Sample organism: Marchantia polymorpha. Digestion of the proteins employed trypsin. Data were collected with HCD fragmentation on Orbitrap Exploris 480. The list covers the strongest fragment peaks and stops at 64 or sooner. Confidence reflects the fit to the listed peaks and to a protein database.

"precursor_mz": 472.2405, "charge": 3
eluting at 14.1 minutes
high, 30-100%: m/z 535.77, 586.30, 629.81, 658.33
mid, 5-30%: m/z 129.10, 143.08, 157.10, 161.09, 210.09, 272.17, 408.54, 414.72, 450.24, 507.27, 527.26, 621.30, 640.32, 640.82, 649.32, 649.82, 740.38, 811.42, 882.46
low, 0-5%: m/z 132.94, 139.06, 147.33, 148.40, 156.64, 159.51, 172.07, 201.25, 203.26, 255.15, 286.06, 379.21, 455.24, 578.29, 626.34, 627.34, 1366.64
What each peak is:
- a2, 129.10
- internal AA, 143.08
- b2, 157.10
- internal GN, 172.07
- y2-NH3, 255.15
- y2, 272.17
- y6 2+, 379.21
- y7 2+, 414.72
- y8 2+, 450.24
- y9 2+, 507.27
- y10-NH3 2+, 527.26
- y10 2+, 535.77
- y11 2+, 586.30
- y12-NH3 2+, 621.30
- y5-NH3, 626.34
- y12 2+, 629.81
- y13-H2O 2+, 649.32
- y13-NH3 2+, 649.82
- y6-NH3, 740.38
- y7-NH3, 811.42
- y8-NH3, 882.46
Likeliest peptide: VGSTGNAANNTRPR
ID confidence: very high
Other candidates: none close
Molecular formula: C55H95N23O21 | Precursor mass error: -5.4 ppm | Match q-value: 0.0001 | Residues the ladder does not order: V1-G2, N9-R12, P13-R14